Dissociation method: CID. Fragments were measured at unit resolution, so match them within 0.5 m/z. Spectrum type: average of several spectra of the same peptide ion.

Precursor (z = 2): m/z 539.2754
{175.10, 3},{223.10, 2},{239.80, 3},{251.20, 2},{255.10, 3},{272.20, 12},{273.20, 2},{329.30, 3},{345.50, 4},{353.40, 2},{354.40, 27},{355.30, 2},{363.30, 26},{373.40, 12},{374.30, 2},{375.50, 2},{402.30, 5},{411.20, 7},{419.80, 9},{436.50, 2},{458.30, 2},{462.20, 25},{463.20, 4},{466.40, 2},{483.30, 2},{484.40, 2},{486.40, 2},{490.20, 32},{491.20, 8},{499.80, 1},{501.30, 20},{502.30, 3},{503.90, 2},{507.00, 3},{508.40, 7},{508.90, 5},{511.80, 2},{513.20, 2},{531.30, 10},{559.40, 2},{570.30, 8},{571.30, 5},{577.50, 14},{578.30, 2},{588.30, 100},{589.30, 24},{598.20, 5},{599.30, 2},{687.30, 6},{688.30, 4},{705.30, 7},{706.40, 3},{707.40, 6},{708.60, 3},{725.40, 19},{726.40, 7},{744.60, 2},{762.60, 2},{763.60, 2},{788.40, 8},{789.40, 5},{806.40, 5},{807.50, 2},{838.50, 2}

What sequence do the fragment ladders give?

The precursor has m/z 539.2754 and charge 2+, which gives a neutral mass of 1076.536 Da.

y series, C-terminal residue first, counted from water plus a proton (19.018):
y1 175.10: +156.08 = R
y2 272.20: +97.10 = P
y3 373.40: +101.20 = T
y4 501.30: +127.90 = K/Q
y5 588.30: +87.00 = S
y6 725.40: +137.10 = H
y7 838.50: +113.10 = L/I
Intact peptide (MH+) less the final y ion: 239.04 = a gap of unknown composition

b ions read from the N-terminal end; the starting point is a proton (1.007):
b 490.20: +489.19 = a gap of unknown composition
b 705.30: +215.10 = a gap that could be K/Q + S, or N + T
b 806.40: +101.10 = T
Step from the final b ion to the whole peptide (MH+ - H2O): 253.13 = a gap that could be P + R

What the steps support is [239.04 Da]LHS(K/Q)TPR; they leave the rest open. Read L as L or I.

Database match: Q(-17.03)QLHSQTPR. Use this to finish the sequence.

Gap 239.04 -> Q(-17.03)Q (239.091)
Calculated mass 1076.536 Da; observed 1076.536 Da.

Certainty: 99%
Ion assignments:
175.10	y1+
223.10	b2-NH3+
251.20	y4++
255.10	y2-NH3+
272.20	y2+
354.40	y6-H2O++
363.30	y6++
373.40	y3+
374.30	y3+ isotope
419.80	y7++
483.30	y4-H2O+
490.20	b4+
491.20	b4+ isotope
501.30	y4+
502.30	y4+ isotope
570.30	y5-H2O+
588.30	y5+
589.30	y5+ isotope
687.30	b6-H2O+
705.30	b6+
706.40	b6+ isotope
707.40	y6-H2O+
708.60	y6-H2O+ isotope
725.40	y6+
726.40	y6+ isotope
788.40	b7-H2O+
806.40	b7+
807.50	b7+ isotope
838.50	y7+